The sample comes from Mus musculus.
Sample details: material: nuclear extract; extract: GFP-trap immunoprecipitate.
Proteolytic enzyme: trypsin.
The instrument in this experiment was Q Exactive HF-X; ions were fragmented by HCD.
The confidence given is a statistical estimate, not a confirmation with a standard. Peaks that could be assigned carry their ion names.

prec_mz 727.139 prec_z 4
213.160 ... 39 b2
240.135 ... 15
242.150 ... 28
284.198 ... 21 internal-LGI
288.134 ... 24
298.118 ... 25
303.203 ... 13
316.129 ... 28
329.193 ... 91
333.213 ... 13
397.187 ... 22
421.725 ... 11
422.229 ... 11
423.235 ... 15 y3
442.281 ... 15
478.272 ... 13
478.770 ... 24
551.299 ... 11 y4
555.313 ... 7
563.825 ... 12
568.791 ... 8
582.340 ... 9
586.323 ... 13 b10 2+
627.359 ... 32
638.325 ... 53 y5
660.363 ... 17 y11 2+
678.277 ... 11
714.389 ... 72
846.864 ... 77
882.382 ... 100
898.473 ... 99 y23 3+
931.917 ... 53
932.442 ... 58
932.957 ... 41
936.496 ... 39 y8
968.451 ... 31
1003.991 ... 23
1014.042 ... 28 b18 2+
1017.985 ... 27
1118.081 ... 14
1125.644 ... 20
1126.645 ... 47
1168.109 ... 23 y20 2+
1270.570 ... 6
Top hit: VLTEKTKELETAQDRNLGIQSQFTR
Reliability: 90%
Modified residues: none; Molecular formula: C124H209N37O43; Explained intensity: 27%; Backbone bonds with an ion: 9 of 24; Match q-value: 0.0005; Order not fixed by the main ion series: V1-L2, T3-K5, T6-E10, T11-D14, R15-L17, I19-Q20, F23-R25